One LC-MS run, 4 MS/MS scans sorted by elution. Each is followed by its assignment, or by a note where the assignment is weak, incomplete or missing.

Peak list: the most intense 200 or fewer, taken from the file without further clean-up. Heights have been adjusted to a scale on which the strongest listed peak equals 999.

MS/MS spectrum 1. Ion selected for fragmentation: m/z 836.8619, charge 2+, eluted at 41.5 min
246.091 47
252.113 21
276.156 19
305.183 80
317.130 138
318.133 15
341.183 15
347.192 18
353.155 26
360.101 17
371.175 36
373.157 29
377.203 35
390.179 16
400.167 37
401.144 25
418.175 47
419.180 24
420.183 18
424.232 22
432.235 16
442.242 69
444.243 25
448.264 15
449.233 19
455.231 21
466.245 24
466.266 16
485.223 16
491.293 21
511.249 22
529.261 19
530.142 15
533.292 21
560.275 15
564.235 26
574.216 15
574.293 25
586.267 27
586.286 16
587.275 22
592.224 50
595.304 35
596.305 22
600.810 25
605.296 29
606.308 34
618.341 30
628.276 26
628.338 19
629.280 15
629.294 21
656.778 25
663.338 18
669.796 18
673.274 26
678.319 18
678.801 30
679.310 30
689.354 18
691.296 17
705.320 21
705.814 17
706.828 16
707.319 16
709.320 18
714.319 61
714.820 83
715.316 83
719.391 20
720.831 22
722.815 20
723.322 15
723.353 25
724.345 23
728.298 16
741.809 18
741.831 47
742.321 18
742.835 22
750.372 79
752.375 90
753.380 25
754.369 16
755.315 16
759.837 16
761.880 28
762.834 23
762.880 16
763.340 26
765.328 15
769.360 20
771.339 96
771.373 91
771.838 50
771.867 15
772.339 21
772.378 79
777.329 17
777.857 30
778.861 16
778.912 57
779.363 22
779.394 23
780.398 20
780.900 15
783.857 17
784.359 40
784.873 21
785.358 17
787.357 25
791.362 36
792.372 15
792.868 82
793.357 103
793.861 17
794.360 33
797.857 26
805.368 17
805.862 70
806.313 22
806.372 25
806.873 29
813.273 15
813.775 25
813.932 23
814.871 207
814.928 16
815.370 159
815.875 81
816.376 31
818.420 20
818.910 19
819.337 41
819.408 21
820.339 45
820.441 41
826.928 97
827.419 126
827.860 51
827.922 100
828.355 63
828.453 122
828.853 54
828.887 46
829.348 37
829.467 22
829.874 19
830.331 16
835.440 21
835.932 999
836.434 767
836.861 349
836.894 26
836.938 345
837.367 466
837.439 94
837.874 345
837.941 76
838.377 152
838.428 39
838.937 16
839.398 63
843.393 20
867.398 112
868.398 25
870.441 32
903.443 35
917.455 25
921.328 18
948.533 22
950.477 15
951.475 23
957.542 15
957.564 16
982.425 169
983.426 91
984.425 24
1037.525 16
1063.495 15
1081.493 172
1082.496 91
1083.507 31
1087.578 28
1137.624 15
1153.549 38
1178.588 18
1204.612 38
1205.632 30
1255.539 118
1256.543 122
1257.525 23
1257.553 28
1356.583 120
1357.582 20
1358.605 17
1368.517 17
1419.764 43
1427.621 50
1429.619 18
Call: MNATC(+71.04)VDDFYHGTK (very high)
Peak identities: b2 (246.091), y3 (305.183), b3 (317.130), b3 iso1 (318.133), a4 (390.179), b4-H2O (400.167), b4-NH3 (401.144), b4 (418.175), b4 iso1 (419.180), y4-H2O (424.232), y4 (442.242), b5-H2O (574.216), b5 (592.224), y5 (605.296), y10^2 (628.276), y11-H2O^2 (669.796), b6-H2O (673.274), y11^2 (678.801), b6 (691.296), y12-H2O^2 (705.320), y12^2 (714.319), y12^2 iso1 (714.820), y12^2 iso2 (715.316), y6 (752.375), y6 iso1 (753.380), y13-NH3^2 (762.834), y13-NH3^2 iso1 (763.340), y13^2 (771.339), y13^2 iso1 (771.838), y13^2 iso2 (772.339), b7 (806.313), precursor-H2O^2 (827.860), precursor-NH3^2 (828.355), precursor-NH3^2 iso1 (828.853), precursor-NH3^2 iso2 (829.348), precursor^2 (836.861), precursor^2 iso1 (837.367), precursor^2 iso2 (837.874), precursor^2 iso3 (838.377), y7 (867.398), y7 iso1 (868.398), b8 (921.328), y8 (982.425), y8 iso1 (983.426), y8 iso2 (984.425), y9-H2O (1063.495), y9 (1081.493), y9 iso1 (1082.496), y9 iso2 (1083.507), y10 (1255.539), y10 iso1 (1256.543), y10 iso2 (1257.553), y11 (1356.583), y11 iso1 (1357.582), b11 (1368.517), y12 (1427.621)

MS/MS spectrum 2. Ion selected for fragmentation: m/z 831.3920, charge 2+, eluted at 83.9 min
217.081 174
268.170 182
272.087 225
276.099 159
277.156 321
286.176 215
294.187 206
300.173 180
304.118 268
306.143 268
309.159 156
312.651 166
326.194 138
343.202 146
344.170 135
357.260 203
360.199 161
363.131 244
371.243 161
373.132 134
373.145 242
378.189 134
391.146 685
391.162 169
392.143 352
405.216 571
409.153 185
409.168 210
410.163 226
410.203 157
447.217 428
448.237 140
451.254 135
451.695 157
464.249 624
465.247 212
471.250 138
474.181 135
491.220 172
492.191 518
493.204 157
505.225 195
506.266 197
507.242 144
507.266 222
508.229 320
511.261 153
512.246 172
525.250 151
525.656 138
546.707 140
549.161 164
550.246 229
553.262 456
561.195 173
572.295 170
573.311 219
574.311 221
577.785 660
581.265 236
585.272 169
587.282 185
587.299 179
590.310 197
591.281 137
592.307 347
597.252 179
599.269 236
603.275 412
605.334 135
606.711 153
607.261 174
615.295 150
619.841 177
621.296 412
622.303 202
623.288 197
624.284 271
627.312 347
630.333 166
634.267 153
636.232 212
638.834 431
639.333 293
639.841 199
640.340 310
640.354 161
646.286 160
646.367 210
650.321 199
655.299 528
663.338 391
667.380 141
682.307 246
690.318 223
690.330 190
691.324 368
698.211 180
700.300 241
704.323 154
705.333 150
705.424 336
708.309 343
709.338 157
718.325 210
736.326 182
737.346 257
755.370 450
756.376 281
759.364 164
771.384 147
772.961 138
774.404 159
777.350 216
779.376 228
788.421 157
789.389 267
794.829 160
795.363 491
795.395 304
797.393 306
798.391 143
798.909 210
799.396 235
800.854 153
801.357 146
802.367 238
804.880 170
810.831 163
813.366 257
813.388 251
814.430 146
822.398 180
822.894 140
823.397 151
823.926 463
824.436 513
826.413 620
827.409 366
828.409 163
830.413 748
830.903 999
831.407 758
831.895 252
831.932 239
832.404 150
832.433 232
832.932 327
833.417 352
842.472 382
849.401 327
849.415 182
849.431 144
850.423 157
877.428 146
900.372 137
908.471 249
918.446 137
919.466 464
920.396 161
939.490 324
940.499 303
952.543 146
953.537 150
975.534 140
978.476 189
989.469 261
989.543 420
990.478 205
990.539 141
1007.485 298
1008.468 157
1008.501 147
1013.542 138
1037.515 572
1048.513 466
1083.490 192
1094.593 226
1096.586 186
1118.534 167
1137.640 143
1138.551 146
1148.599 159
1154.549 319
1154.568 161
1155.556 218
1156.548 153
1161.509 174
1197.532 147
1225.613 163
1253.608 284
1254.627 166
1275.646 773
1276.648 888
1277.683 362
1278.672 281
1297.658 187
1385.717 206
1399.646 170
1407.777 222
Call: IYTSPTWSAFVTDSS (moderate)
Peak identities: b2 (277.156), b3-H2O (360.199), y4-H2O (391.146), y4 (409.153), b4-H2O (447.217), y5 (508.229), y6 (655.299), b6 (663.338), y7-H2O (708.309), y8-H2O (795.363), y8 (813.366), precursor-H2O^2 (822.398), precursor-H2O^2 iso1 (822.894), precursor-H2O^2 iso2 (823.397), b7 (849.415), b7 iso1 (850.423), b8-H2O (918.446), b9-H2O (989.469), b9-H2O iso1 (990.478), b9 (1007.485), b10 (1154.549), b10 iso1 (1155.556), y11 (1197.532), b11 (1253.608)

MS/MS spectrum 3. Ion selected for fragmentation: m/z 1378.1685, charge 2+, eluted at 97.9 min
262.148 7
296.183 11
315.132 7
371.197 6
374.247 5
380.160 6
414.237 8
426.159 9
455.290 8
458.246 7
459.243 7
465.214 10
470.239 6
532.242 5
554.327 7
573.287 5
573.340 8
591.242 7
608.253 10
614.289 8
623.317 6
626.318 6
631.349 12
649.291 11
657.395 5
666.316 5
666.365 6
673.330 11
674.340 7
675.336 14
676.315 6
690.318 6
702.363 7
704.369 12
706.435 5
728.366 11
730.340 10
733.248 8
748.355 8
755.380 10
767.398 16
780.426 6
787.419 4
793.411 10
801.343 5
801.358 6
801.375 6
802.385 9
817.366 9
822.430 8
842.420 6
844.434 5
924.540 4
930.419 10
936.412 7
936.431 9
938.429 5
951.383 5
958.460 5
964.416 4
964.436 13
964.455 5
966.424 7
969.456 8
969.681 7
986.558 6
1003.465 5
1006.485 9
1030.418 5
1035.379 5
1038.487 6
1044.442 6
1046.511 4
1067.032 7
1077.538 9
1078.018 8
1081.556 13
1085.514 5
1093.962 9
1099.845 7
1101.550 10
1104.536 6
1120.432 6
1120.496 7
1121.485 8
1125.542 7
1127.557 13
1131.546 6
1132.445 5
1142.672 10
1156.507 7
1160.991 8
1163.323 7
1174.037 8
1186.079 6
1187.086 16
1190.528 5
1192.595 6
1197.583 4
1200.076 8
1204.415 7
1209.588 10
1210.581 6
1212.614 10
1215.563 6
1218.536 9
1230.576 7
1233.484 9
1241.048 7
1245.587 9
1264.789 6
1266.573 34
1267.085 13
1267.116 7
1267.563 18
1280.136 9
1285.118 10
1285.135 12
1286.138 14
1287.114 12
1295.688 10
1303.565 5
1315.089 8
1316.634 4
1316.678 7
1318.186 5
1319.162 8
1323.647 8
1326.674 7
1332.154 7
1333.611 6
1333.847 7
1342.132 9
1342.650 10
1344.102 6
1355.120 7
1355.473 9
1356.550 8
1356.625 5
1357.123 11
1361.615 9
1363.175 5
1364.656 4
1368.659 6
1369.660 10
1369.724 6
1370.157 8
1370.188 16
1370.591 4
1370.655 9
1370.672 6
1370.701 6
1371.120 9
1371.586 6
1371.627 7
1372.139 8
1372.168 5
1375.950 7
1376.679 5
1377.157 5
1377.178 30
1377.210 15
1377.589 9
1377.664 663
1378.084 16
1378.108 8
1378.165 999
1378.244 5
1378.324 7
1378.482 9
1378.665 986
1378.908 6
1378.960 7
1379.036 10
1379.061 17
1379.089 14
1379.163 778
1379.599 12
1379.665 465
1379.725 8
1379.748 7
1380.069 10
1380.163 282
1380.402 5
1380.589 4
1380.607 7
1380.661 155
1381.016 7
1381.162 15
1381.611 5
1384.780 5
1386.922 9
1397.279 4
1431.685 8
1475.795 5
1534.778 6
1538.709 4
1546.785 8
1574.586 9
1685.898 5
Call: ADQELLMYSHDNIIC(+71.04)GITSVAFSR with an M+1 precursor (very low); ADQELLMYSHDN(+0.98)IIC(+71.04)GITSVAFSR (very low)
Peak identities for the leading candidate: y2 (262.148), b4-H2O (426.159), y7 (767.398), b7 (801.375), b7 iso1 (802.385), b8 (964.436), y23-NH3^2 (1333.611), y23^2 (1342.132), precursor-H2O^2 (1368.659)

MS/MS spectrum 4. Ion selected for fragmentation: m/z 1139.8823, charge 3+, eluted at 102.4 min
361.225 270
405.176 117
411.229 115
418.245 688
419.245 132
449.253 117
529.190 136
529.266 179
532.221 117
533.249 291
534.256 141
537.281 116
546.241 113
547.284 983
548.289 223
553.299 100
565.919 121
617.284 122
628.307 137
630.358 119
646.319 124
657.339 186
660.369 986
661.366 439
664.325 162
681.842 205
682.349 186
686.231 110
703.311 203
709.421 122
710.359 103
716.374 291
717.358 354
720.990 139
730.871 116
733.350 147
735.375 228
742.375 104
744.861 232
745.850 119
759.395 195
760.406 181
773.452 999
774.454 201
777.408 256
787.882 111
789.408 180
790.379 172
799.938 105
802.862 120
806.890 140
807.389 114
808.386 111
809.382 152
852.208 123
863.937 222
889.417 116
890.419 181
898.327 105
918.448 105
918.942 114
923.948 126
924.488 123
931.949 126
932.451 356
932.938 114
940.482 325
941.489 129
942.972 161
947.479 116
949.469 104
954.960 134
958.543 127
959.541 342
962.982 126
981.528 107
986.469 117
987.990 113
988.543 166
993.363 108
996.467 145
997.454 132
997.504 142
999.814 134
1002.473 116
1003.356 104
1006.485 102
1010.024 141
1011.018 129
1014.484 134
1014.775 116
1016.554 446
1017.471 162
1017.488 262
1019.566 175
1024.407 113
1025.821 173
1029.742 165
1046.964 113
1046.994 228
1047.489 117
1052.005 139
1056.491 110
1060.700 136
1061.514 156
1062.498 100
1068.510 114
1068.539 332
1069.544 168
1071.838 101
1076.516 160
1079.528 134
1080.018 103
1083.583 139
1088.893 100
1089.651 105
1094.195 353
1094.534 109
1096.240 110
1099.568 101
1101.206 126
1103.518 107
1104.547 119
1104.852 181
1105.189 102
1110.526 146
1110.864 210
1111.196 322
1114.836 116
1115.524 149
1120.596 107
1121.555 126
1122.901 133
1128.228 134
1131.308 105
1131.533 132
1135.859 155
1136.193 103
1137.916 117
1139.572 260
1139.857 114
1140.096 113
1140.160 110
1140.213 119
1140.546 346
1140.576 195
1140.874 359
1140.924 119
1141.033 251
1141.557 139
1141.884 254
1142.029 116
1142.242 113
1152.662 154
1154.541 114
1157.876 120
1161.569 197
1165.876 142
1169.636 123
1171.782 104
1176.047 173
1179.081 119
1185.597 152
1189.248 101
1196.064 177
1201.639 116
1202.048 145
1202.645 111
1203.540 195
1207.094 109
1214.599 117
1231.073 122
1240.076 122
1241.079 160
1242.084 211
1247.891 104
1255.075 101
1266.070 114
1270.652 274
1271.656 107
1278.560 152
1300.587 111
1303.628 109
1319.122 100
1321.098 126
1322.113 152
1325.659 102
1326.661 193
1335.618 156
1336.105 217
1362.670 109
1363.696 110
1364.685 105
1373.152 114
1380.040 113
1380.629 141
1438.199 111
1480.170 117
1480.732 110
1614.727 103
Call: LATYSQLYQAWTEGLDW(+15.99)C(+71.04)NAGWLLEGSVR (moderate)
Peak identities: y3 (361.225), y4 (418.245), y4 iso1 (419.245), y5-H2O (529.266), y5 (547.284), y5 iso1 (548.289), b6-H2O (646.319), y6 (660.369), y6 iso1 (661.366), b6 (664.325), b7-H2O (759.395), y7 (773.452), y7 iso1 (774.454), b7 (777.408), y16^2 (931.949), b8 (940.482), b8 iso1 (941.489), y8 (959.541), y17^2 (996.467), y9 (1016.554), y18^2 (1046.994), y18^2 iso1 (1047.489), b9 (1068.539), b9 iso1 (1069.544), b10-H2O (1121.555), y19-NH3^2 (1131.533), y11 (1201.639), y11 iso1 (1202.645), y21-NH3^2 (1231.073), y22^2 (1321.098), b11 (1325.659)

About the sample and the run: Derived from Homo sapiens. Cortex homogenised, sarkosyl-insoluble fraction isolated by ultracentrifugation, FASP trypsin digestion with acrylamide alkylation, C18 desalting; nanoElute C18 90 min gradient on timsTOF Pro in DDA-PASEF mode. The sample: material: cerebral cortex; clinical group: chronic traumatic encephalopathy; extract: sarkosyl-insoluble fraction. Protein cleavage by trypsin. Instrument of acquisition: timsTOF Pro.